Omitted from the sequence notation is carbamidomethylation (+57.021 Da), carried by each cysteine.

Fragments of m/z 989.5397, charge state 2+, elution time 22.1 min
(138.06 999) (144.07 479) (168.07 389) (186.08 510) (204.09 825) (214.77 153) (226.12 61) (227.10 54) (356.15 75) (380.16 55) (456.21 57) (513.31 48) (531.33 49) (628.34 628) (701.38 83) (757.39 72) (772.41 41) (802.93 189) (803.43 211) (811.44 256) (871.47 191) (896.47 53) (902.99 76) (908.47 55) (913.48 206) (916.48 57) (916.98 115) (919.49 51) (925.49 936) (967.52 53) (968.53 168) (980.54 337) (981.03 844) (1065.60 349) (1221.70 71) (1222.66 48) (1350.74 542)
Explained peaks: 701.38: y6, 968.53: y9 +PVA, 1065.60: y10 +P, 1221.70: y11 +R, 1350.74: y12 +E, 811.44: y14(2+) +RD, 513.31: b4, 628.34: b5 +D, 757.39: b6 +E, 913.48: b7 +R, 802.93: b14(2+), 916.48: b16(2+) +QV, 896.47: b7-NH3, 980.54: parent-H2O(2+), 981.03: parent-NH3(2+), 456.21: internal-PTEQ, 803.43: b14(2+) M+1
Putative IDs:
* VKERDERPPVAPTEQVK - near certain
Elemental formula: C85H144N26O28 | Calculated mass: 1977.0643 Da | Precursor error: +0.3 ppm | Matched intensity: 44%

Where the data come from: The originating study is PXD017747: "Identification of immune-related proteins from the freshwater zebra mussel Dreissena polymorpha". The biological source of the sample is Dreissena polymorpha. Peptides were produced with trypsin as the protease. Instrument: Q Exactive HF.